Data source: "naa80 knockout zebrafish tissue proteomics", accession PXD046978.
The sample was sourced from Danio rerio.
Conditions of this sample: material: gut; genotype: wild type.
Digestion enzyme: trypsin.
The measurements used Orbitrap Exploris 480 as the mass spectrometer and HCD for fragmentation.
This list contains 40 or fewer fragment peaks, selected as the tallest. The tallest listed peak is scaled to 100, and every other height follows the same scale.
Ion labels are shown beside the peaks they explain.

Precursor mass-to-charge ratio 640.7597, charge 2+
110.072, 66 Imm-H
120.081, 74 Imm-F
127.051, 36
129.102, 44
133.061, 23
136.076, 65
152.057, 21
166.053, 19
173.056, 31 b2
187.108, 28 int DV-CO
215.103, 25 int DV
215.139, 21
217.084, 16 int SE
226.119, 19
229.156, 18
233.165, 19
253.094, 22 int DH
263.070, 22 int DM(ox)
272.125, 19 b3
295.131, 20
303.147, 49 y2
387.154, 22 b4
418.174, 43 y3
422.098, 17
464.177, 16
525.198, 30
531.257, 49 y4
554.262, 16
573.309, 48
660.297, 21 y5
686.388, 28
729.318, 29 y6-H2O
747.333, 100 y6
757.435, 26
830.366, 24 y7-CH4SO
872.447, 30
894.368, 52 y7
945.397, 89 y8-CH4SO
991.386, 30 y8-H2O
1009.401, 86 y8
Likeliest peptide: GDVDM(ox)SEIDHF
How sure: 99%
Competing matches: none close
Monoisotopic mass: 1279.5027 Da | Mass error: +1.7 ppm | Backbone bonds with an ion: 8 of 10 | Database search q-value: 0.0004 | Protein match: AP-1 complex subunit mu-2 (ap1m2, F1R3L9) | Protein positions: 23-33 | Specificity: one end was not made by the enzyme